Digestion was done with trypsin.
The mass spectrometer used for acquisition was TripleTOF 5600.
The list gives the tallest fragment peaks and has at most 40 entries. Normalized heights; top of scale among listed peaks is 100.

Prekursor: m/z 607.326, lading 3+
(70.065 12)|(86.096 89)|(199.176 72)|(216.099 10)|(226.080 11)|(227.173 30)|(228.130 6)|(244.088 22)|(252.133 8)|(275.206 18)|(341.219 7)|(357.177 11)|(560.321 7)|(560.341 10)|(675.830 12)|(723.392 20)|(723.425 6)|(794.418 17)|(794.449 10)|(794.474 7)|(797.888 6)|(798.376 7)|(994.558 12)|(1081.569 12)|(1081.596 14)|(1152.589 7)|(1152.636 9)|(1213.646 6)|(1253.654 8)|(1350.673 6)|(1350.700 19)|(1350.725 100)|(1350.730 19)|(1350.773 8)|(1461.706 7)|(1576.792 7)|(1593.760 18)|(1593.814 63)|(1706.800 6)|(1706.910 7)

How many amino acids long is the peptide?
17 residues long.

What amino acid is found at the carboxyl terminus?
Lysine, symbol K.

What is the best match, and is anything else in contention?
1) IINEPTASSLAYGLDKK 0.99

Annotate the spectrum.
| m/z | ion |
|---|---|
| 275.206 | y2 |
| 560.341 | y5 |
| 723.392 | y6 |
| 794.449 | y7 |
| 994.558 | y9 |
| 1081.596 | y10 |
| 1152.636 | y11 |
| 1253.654 | y12 |
| 1350.725 | y13 |
| 1593.814 | y15 |
| 1706.910 | y16 |
| 227.173 | b2 |
| 341.219 | b3 |
| 1461.706 | y14-H2O |
| 1576.792 | y15-NH3 |
| 199.176 | a2 |
| 216.099 | int. NE-CO |
| 226.080 | int. NE-H2O |
| 228.130 | int. IN |
| 244.088 | int. NE |
| 357.177 | int. INE |
| 70.065 | P immonium |
| 86.096 | L/I immonium |

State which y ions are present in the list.
y2, y5, y6, y7, y9, y10, y11, y12, y13, y15 and y16.

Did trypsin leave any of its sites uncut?
1 missed, following K16.

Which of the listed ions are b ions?
b2 and b3.

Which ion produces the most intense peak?
m/z 1350.725 = y13; the last 13 residues (PTASSLAYGLDKK), charge 1+.